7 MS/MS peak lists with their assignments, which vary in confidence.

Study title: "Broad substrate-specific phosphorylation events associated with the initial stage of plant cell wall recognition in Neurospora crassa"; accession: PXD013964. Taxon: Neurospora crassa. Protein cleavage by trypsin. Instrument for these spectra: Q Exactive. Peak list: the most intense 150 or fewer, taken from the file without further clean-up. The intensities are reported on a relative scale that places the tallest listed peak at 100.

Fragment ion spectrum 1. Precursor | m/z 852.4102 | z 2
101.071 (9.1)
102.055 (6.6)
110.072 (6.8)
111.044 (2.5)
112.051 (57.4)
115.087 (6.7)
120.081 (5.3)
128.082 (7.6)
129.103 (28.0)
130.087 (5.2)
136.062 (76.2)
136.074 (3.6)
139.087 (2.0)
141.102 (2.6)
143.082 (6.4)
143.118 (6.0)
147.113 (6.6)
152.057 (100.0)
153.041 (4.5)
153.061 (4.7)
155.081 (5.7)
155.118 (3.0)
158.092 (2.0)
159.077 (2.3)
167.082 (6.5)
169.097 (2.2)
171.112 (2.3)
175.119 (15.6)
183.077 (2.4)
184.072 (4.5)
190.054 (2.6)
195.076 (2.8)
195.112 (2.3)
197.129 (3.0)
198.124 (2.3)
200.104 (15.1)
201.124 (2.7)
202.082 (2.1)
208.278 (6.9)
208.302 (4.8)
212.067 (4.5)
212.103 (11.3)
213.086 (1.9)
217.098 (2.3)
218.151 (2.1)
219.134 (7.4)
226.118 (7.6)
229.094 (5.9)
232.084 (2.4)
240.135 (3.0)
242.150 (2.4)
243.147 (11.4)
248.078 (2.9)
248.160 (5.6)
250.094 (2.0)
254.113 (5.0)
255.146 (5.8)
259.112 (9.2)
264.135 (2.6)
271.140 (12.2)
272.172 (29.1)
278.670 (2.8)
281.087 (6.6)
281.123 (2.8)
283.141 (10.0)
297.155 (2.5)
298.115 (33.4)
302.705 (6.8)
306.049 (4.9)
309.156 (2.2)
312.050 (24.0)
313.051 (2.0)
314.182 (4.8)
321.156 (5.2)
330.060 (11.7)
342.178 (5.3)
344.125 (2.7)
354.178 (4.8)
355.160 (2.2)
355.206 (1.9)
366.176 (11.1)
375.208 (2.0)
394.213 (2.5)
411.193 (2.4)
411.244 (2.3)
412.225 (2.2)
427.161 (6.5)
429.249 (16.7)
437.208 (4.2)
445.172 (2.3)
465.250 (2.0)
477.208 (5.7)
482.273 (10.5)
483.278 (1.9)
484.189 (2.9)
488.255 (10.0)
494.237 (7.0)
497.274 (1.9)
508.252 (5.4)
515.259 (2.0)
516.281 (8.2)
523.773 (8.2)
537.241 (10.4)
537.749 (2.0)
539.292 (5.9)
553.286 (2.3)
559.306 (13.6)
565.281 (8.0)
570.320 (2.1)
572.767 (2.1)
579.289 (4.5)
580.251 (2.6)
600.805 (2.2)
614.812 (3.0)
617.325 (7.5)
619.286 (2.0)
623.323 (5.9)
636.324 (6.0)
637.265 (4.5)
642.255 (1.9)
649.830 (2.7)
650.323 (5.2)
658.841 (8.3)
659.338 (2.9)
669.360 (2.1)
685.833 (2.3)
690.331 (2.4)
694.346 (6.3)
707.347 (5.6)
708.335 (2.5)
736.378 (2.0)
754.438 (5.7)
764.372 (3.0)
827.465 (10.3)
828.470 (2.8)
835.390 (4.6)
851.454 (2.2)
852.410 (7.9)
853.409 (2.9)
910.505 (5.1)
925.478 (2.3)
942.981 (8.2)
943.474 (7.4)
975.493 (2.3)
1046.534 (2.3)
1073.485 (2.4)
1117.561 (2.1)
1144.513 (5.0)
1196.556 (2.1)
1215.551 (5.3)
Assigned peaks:
m/z 219.134: y2
m/z 243.147: b2
m/z 580.251: b5
m/z 637.265: b6
m/z 1073.485: b11
m/z 537.241: b11^2
m/z 1144.513: b12
m/z 572.767: b12^2
m/z 1215.551: b13
m/z 102.055: y1-H2O
m/z 201.124: y2-H2O
m/z 226.118: b2-NH3
m/z 482.273: b5-H3PO4
m/z 539.292: b6-H3PO4
m/z 975.493: b11-H3PO4
m/z 488.255: b11-H3PO4^2
m/z 1046.534: b12-H3PO4
m/z 523.773: b12-H3PO4^2
m/z 1117.561: b13-H3PO4
m/z 623.323: b14-H3PO4^2
m/z 658.841: b15-H3PO4^2
m/z 852.410: precursor^2
m/z 101.071: imm. Q
m/z 483.278: b5-H3PO4 13C
m/z 659.338: b15-H3PO4^2 13C
Peptide: KNS[+79.9663]VAGPGPNAAAQAAVT [0.90]

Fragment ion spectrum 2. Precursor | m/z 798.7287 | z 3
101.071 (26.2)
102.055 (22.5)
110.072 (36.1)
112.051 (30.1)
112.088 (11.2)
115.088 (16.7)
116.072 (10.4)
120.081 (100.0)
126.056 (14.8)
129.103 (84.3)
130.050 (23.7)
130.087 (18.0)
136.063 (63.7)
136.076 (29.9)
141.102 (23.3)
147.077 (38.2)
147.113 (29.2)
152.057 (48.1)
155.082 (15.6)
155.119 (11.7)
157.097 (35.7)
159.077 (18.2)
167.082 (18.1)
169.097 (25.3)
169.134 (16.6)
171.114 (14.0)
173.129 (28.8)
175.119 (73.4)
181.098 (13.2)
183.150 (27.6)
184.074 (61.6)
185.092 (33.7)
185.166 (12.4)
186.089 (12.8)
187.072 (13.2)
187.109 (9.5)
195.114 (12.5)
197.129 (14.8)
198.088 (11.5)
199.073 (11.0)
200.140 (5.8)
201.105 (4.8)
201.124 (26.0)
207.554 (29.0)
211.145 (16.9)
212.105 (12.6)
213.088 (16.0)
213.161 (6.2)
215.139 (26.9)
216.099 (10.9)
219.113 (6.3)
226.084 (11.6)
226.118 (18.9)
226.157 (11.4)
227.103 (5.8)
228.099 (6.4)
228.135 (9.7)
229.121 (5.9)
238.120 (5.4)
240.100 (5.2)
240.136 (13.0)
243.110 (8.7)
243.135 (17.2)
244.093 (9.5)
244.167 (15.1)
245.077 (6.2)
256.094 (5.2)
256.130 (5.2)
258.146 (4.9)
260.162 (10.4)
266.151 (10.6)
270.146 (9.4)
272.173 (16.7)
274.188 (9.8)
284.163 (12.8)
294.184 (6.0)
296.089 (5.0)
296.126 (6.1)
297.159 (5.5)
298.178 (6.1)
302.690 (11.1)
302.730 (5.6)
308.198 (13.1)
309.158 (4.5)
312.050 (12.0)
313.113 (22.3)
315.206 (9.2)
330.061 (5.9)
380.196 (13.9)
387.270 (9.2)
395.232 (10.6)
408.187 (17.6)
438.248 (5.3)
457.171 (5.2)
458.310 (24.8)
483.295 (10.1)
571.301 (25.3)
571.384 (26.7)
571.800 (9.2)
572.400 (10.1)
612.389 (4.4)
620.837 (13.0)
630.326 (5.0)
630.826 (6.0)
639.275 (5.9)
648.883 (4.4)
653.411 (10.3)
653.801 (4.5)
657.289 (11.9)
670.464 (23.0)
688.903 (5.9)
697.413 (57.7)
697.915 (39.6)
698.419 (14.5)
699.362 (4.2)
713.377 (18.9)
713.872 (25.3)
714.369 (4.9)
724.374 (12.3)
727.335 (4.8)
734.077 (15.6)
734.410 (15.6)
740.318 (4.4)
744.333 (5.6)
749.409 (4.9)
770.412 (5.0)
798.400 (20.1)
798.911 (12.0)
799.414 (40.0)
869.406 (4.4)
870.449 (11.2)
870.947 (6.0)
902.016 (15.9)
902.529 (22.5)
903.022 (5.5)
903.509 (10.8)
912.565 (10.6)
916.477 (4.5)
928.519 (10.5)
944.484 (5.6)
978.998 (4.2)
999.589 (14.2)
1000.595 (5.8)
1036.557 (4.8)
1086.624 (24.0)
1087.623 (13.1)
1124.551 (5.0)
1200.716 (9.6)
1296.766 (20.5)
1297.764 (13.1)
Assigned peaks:
m/z 175.119: y1
m/z 274.188: y2
m/z 387.270: y3
m/z 458.310: y4
m/z 670.464: y6
m/z 912.565: y8
m/z 999.589: y9
m/z 1086.624: y10
m/z 1296.766: y12
m/z 648.883: y12^2
m/z 697.413: y13^2
m/z 187.072: b2
m/z 688.903: y13-NH3^2
m/z 256.094: b3-H2O
m/z 457.171: b5-H3PO4
m/z 657.289: b7-H3PO4
m/z 159.077: a2
m/z 798.400: precursor^3
m/z 101.071: imm. Q
m/z 112.088: imm. R-NH3
m/z 697.915: y13^2 13C
m/z 698.419: y13^2 13C2
m/z 1000.595: y9 13C
m/z 1087.623: y10 13C
m/z 1297.764: y12 13C
Peptide: DASNS[+79.9663]SLSASPPLSSNQVIALVR via the M+1 peak [0.25] / DASNSSLSAS[+79.9663]PPLSSNQVIALVR via the M+1 peak [0.25] / DASNSS[+79.9663]LSASPPLSSNQVIALVR via the M+1 peak [0.20] / DAS[+79.9663]NSSLSASPPLSSNQVIALVR via the M+1 peak [0.20]
The site of the modification is ambiguous.

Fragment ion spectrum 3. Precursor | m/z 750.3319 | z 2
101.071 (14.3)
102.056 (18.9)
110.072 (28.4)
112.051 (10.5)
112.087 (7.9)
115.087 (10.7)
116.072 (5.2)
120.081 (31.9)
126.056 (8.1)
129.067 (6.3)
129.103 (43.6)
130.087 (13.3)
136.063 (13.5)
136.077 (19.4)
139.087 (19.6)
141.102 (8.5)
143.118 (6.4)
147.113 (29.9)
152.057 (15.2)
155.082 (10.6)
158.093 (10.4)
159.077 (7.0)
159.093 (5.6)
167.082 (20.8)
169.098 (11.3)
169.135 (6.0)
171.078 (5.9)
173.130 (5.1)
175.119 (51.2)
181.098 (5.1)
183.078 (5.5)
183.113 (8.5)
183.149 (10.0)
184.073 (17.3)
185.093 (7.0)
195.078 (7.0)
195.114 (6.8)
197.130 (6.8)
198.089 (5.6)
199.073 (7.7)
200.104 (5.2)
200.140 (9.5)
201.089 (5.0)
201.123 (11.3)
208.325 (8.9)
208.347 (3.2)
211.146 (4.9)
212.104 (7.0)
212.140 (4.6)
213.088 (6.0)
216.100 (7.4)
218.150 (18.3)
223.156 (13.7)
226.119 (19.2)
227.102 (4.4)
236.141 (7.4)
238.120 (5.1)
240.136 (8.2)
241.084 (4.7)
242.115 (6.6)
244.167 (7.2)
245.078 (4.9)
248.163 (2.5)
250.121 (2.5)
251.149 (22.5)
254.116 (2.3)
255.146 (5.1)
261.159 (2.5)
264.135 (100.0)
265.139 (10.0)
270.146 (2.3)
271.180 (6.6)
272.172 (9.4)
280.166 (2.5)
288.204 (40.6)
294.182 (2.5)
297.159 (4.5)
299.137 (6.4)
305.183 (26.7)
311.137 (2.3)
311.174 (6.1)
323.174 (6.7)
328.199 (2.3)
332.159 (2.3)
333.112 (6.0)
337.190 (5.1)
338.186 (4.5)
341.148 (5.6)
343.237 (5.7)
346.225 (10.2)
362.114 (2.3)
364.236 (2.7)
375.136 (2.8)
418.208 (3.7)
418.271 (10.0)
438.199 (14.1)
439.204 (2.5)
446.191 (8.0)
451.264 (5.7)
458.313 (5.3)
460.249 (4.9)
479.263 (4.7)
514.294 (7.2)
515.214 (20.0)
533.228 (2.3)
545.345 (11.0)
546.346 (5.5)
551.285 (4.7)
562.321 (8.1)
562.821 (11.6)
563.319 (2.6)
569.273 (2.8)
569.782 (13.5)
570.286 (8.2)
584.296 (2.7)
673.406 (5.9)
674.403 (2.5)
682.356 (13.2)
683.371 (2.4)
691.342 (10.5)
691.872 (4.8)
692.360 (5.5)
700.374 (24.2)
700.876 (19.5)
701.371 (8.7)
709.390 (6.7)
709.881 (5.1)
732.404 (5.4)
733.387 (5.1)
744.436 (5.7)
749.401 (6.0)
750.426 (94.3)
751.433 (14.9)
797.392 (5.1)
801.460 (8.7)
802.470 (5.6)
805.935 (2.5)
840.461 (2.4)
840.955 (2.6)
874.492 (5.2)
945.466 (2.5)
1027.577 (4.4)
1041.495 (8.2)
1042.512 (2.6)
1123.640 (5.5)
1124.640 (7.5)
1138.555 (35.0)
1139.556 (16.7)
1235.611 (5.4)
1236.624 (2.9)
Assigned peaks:
m/z 175.119: y1
m/z 569.273: y5
m/z 682.356: y6
m/z 797.392: y7
m/z 1041.495: y9
m/z 1138.555: y10
m/z 569.782: y10^2
m/z 1235.611: y11
m/z 362.114: b3
m/z 158.093: y1-NH3
m/z 167.082: b2-H3PO4
m/z 264.135: b3-H3PO4
m/z 112.087: imm. R-NH3
m/z 120.081: imm. F
m/z 136.077: imm. Y
m/z 265.139: b3-H3PO4 13C
m/z 570.286: y10^2 13C
m/z 1139.556: y10 13C
m/z 1236.624: y11 13C
Peptide: S[+79.9663]PPPPFDLGSYSR [0.99]

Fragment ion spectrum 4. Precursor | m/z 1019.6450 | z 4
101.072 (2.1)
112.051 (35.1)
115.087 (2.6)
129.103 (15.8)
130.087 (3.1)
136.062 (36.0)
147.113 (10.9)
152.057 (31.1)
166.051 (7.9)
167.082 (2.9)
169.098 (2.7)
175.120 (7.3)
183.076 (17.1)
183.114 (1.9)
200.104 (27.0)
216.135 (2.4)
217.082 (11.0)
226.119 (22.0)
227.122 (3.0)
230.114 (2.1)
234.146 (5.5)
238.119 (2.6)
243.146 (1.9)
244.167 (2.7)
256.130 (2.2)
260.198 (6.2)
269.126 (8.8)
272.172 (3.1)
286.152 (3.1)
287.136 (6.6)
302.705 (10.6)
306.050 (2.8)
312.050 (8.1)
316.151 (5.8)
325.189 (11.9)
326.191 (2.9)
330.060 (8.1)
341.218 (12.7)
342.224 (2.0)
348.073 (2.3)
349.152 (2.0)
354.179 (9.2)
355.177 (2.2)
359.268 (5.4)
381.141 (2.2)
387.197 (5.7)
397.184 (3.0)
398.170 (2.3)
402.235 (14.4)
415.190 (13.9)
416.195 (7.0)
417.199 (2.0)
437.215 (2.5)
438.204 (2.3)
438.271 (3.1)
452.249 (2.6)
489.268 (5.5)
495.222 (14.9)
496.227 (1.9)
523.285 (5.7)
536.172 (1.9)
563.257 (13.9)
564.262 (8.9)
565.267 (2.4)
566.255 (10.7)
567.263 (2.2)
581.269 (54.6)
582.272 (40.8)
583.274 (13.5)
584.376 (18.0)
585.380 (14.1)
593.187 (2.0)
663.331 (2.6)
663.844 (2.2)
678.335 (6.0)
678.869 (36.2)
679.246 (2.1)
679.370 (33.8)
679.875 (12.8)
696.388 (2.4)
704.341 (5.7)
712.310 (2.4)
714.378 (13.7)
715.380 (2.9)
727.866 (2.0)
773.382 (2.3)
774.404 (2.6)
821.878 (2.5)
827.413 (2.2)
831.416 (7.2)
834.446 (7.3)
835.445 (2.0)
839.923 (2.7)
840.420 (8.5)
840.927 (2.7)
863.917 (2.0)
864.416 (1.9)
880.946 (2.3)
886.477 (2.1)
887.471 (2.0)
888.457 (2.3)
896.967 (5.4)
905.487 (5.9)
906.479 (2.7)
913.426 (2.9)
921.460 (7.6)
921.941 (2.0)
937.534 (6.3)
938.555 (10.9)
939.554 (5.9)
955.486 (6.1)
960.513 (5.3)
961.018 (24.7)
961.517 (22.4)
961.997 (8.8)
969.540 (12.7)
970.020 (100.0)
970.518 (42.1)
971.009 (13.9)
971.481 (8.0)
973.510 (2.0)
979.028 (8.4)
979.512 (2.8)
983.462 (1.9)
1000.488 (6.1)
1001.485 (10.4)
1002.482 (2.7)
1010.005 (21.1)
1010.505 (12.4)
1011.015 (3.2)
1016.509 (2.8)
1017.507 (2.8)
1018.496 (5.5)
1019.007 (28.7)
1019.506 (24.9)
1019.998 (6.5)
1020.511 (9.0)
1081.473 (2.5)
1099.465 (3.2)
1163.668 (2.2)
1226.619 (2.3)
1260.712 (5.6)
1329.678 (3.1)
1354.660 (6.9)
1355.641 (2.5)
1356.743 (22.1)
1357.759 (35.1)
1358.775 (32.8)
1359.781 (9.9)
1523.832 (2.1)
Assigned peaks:
m/z 147.113: y1
m/z 234.146: y2
m/z 402.235: y4
m/z 489.268: y5
m/z 714.378: y8
m/z 955.486: y11
m/z 200.104: b2
m/z 287.136: b3
m/z 129.103: y1-H2O
m/z 130.087: y1-NH3
m/z 216.135: y2-H2O
m/z 840.420: y10-H2O
m/z 821.878: y17-H2O^2
m/z 183.076: b2-NH3
m/z 269.126: b3-H2O
m/z 398.170: b4-H2O
m/z 101.072: imm. Q
m/z 715.380: y8 13C
Peptide: AQSEVT[+79.9663]QNGVNYHDDDDLS[+79.9663]S[+79.9663]PRSPTS[+79.9663]PGSPGASPASK [0.20] / AQSEVT[+79.9663]QNGVNYHDDDDLS[+79.9663]S[+79.9663]PRS[+79.9663]PTSPGSPGASPASK [0.05] / AQSEVT[+79.9663]QNGVNY[+79.9663]HDDDDLSS[+79.9663]PRSPTS[+79.9663]PGSPGASPASK [0.05] / another sequence or form [0.70]
The site of the modification is ambiguous.

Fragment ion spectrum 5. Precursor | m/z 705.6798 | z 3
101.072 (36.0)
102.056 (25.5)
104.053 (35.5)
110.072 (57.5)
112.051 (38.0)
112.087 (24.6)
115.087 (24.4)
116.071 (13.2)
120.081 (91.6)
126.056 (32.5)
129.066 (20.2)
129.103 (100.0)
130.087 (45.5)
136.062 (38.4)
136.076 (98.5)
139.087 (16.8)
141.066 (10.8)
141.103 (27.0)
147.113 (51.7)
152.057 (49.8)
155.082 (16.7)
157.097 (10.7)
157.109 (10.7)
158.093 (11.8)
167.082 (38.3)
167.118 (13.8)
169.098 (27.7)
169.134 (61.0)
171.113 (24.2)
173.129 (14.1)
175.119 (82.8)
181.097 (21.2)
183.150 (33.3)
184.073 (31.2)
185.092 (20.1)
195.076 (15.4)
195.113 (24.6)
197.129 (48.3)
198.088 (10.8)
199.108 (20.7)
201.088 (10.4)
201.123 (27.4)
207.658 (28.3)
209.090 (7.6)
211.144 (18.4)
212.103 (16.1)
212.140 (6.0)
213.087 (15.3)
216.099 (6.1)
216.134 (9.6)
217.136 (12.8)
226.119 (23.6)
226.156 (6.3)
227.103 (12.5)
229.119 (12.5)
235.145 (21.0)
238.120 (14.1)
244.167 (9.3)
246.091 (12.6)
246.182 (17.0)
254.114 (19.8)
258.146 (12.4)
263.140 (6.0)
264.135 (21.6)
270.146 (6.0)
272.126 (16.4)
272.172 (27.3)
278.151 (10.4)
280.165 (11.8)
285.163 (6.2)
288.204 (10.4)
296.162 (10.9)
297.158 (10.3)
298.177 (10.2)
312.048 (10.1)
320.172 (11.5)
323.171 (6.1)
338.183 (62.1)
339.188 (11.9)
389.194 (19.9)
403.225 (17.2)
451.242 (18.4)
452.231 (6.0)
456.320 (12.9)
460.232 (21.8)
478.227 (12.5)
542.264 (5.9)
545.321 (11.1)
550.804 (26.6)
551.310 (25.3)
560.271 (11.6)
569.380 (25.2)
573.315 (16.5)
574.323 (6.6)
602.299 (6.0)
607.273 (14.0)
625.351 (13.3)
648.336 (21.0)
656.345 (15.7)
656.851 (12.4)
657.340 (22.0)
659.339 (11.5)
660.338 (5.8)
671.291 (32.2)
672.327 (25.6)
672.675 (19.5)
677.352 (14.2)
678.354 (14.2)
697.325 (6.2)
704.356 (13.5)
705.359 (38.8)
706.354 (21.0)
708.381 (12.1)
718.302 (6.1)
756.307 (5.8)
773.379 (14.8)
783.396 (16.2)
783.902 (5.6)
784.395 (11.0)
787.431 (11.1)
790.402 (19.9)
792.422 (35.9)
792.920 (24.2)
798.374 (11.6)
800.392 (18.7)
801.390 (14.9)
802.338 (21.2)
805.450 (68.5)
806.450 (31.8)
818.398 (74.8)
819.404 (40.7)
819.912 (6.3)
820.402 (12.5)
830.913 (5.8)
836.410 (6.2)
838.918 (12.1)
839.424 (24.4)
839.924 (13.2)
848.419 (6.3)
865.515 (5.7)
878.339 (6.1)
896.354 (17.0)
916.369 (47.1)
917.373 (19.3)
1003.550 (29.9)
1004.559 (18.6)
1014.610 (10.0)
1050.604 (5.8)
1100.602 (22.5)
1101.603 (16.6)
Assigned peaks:
m/z 147.113: y1
m/z 246.182: y2
m/z 708.381: y6
m/z 805.450: y7
m/z 403.225: y7^2
m/z 1003.550: y9
m/z 1100.602: y10
m/z 550.804: y10^2
m/z 656.345: y12^2
m/z 320.172: b2
m/z 671.291: b5
m/z 802.338: b6
m/z 916.369: b7
m/z 129.103: y1-H2O
m/z 130.087: y1-NH3
m/z 787.431: y7-H2O
m/z 389.194: b3-H3PO4
m/z 460.232: b4-H3PO4
m/z 573.315: b5-H3PO4
m/z 818.398: b7-H3PO4
m/z 278.151: int. PPT-H2O
m/z 296.162: int. PPT
m/z 560.271: int. PPTYT
m/z 659.339: int. PPTYTV
m/z 104.053: imm. M
m/z 112.087: imm. R-NH3
m/z 136.076: imm. Y
m/z 551.310: y10^2 13C
m/z 574.323: b5-H3PO4 13C
m/z 656.851: y12^2 13C
m/z 660.338: int. PPTYTV 13C
m/z 806.450: y7 13C
m/z 819.404: b7-H3PO4 13C
m/z 820.402: b7-H3PO4 13C2
m/z 917.373: b7 13C
m/z 1004.559: y9 13C
m/z 1101.603: y10 13C
Peptide: RYS[+79.9663]ALMNPPPTPPTYTVK via the M+2 peak [0.99]

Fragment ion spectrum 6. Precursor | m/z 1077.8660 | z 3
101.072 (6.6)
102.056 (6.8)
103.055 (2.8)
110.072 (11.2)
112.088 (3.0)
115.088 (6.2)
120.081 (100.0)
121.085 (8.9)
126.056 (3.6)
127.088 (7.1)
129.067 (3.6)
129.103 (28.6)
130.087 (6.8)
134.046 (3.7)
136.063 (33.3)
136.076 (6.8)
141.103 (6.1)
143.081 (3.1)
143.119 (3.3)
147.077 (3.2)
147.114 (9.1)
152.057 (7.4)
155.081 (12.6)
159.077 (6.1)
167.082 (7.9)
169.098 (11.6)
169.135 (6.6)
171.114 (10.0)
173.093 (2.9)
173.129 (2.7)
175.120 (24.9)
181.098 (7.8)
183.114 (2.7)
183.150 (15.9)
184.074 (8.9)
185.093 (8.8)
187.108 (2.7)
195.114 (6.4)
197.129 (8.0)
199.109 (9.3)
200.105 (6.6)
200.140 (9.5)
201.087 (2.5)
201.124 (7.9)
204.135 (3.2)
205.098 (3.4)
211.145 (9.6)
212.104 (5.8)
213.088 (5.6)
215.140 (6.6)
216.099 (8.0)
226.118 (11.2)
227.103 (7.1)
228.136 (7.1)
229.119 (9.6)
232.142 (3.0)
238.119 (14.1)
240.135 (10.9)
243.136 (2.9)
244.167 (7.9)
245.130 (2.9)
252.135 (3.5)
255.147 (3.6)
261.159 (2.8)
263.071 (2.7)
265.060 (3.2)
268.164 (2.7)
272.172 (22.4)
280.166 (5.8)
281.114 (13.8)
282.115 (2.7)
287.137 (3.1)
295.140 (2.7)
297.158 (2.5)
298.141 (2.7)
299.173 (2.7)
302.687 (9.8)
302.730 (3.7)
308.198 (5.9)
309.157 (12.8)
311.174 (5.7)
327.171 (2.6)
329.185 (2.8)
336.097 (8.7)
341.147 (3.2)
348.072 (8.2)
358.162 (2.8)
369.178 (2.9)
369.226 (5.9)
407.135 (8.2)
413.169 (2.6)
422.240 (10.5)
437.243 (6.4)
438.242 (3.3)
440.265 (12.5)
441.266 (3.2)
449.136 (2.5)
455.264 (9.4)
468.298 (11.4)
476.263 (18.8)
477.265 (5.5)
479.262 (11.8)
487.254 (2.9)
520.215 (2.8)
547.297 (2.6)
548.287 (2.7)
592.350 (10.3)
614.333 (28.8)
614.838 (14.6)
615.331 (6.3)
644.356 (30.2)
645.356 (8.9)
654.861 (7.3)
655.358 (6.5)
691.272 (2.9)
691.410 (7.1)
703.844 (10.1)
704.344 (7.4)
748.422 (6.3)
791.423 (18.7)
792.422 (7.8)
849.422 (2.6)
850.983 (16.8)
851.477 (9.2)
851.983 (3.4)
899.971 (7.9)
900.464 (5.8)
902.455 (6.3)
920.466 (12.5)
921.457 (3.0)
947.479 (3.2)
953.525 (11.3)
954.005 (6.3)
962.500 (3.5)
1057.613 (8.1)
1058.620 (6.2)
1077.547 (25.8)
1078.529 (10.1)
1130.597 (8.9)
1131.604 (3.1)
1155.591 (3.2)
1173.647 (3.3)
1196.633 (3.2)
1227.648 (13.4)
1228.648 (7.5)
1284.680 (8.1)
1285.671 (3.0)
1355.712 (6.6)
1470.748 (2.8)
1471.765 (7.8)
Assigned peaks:
m/z 175.120: y1
m/z 232.142: y2
m/z 476.263: y4
m/z 547.297: y5
m/z 644.356: y6
m/z 791.423: y7
m/z 920.466: y8
m/z 1130.597: y10
m/z 1227.648: y11
m/z 614.333: y11^2
m/z 1284.680: y12
m/z 1355.712: y13
m/z 1470.748: y14
m/z 265.060: b2
m/z 336.097: b3
m/z 407.135: b4
m/z 520.215: b5
m/z 902.455: y8-H2O
m/z 167.082: b2-H3PO4
m/z 238.119: b3-H3PO4
m/z 309.157: b4-H3PO4
m/z 422.240: b5-H3PO4
m/z 479.262: b6-H3PO4
m/z 592.350: b7-H3PO4
m/z 226.118: int. AGP
m/z 240.135: int. PAA
m/z 252.135: int. GPP
m/z 287.137: int. AQS
m/z 299.173: int. VAQ
m/z 308.198: int. PPI
m/z 341.147: int. DAGP
m/z 437.243: int. PPIE
m/z 487.254: int. PIEF
m/z 101.072: imm. Q
m/z 102.056: imm. E
m/z 112.088: imm. R-NH3
m/z 120.081: imm. F
m/z 121.085: imm. F 13C
m/z 438.242: int. PPIE 13C
m/z 477.265: y4 13C
m/z 614.838: y11^2 13C
m/z 645.356: y6 13C
m/z 792.422: y7 13C
m/z 1131.604: y10 13C
m/z 1228.648: y11 13C
Peptide: S[+79.9663]PAALGIVAQSSNTGVNIDAGPPIEFPAPFGR via the M+1 peak [0.70] / S[+79.9663]PAALGIVAQSSNTGVN[+0.9840]IDAGPPIEFPAPFGR [0.15] / S[+79.9663]PAALGIVAQSSN[+0.9840]TGVNIDAGPPIEFPAPFGR [0.10]
Deamidation and a 13C precursor both add about 1 Da.

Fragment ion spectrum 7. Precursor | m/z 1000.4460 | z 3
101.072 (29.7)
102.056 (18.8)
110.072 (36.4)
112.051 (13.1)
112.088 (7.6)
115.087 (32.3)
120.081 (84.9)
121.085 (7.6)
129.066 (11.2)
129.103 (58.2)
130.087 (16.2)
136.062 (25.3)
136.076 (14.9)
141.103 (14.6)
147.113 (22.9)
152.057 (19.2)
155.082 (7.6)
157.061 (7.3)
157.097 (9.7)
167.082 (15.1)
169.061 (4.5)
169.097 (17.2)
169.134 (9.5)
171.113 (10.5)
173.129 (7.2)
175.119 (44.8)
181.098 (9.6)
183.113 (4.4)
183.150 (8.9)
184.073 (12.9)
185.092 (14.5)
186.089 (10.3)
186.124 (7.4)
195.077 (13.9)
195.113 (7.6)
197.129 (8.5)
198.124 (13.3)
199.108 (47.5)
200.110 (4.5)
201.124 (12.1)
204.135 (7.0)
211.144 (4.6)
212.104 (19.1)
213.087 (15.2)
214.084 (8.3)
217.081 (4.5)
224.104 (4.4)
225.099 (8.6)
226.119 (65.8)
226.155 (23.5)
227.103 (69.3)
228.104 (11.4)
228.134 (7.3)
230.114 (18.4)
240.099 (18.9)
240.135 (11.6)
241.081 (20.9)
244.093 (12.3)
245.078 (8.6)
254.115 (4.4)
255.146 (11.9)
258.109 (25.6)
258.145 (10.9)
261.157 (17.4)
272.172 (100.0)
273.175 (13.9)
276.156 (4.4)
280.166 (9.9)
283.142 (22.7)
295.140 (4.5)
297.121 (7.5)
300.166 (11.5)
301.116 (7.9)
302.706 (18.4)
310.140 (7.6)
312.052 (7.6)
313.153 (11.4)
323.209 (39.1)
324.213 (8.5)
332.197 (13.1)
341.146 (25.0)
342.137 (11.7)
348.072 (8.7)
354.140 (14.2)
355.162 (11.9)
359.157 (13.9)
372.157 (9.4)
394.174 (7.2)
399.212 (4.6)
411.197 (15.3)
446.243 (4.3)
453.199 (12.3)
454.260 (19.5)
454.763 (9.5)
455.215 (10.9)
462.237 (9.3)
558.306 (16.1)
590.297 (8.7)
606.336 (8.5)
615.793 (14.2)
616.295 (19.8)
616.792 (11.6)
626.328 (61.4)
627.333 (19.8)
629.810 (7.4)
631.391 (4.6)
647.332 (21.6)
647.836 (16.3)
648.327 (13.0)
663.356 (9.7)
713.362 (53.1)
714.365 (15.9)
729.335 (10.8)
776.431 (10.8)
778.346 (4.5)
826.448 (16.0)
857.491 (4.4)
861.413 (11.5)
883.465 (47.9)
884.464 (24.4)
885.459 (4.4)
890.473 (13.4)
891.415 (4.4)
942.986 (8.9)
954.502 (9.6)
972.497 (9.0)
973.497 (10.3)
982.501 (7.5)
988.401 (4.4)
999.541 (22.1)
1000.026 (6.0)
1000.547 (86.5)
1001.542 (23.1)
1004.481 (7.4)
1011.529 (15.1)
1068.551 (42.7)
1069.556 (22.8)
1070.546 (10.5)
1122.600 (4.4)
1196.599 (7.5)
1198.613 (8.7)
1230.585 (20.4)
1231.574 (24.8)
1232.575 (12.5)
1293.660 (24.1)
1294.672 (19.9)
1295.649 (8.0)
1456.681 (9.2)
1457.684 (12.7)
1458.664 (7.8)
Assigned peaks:
m/z 175.119: y1
m/z 272.172: y2
m/z 626.328: y5
m/z 713.362: y6
m/z 826.448: y7
m/z 883.465: y8
m/z 1011.529: y9
m/z 1068.551: y10
m/z 1196.599: y11
m/z 1293.660: y12
m/z 647.332: y12^2
m/z 255.146: y2-NH3
m/z 590.297: y11-NH3^2
m/z 214.084: b3-H2O
m/z 301.116: b4-H2O
m/z 372.157: b5-H2O
m/z 988.401: b10-H2O
m/z 240.135: int. GLS-H2O
m/z 258.145: int. GLS
m/z 283.142: int. PQG
m/z 295.140: int. SPQ-H2O
m/z 313.153: int. SPQ
m/z 355.162: int. PQE
m/z 411.197: int. PQGQ
m/z 101.072: imm. Q
m/z 102.056: imm. E
m/z 110.072: imm. H
m/z 112.088: imm. R-NH3
m/z 120.081: imm. F
m/z 136.076: imm. Y
m/z 121.085: imm. F 13C
m/z 273.175: y2 13C
m/z 627.333: y5 13C
m/z 647.836: y12^2 13C
m/z 714.365: y6 13C
m/z 884.464: y8 13C
m/z 1069.556: y10 13C
m/z 1294.672: y12 13C
Peptide: SGSSANMYAHS[+79.9663]PSLFSPQGQGLSPQEPR via the M+2 peak [0.55] / SGSSANMYAHSPSLFS[+79.9663]PQGQGLSPQEPR via the M+2 peak [0.10] / SGSSANMYAHSPS[+79.9663]LFSPQGQGLSPQEPR via the M+2 peak [0.10] / another sequence or form [0.25]
The site of the modification is ambiguous.